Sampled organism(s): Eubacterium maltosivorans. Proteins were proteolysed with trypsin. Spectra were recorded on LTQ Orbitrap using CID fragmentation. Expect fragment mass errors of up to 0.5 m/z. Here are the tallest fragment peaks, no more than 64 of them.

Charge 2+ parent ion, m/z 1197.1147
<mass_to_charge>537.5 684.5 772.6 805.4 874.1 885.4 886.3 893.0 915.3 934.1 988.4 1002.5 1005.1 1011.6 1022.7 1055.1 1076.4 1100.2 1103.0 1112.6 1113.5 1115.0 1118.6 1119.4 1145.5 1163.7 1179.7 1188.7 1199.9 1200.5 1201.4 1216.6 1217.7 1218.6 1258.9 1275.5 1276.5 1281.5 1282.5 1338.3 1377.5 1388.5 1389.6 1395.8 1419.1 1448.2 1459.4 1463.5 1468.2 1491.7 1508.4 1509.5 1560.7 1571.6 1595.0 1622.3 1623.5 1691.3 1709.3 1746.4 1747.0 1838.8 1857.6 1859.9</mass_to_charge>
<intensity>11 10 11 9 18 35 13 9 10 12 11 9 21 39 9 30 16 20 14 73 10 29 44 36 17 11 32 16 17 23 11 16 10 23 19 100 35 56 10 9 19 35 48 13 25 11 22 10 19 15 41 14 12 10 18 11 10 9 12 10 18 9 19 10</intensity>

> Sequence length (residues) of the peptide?
Its length is 21 residues.

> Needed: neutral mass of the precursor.
2392.215 Da; that is (m/z − 1.00728) times 2.

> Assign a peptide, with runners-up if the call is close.
IEEYLGQTAIYGGINSFYNLK (99%)

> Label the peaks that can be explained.
y7 885.4 | y7 iso1 886.3 | b8 934.1 | b9-NH3 988.4 | b9 1005.1 | y18^2+ 1011.6 | y9 1055.1 | y10 1112.6 | y10 iso1 1113.5 | b10 1118.6 | b10 iso1 1119.4 | y11 1275.5 | y11 iso1 1276.5 | b11 1281.5 | b11 iso1 1282.5 | b13-H2O 1377.5 | y12 1388.5 | y13 1459.4 | b14 1508.4 | b14 iso1 1509.5 | y14 1560.7 | b17-H2O 1838.8

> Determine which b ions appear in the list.
b8, b9, b10, b11 and b14.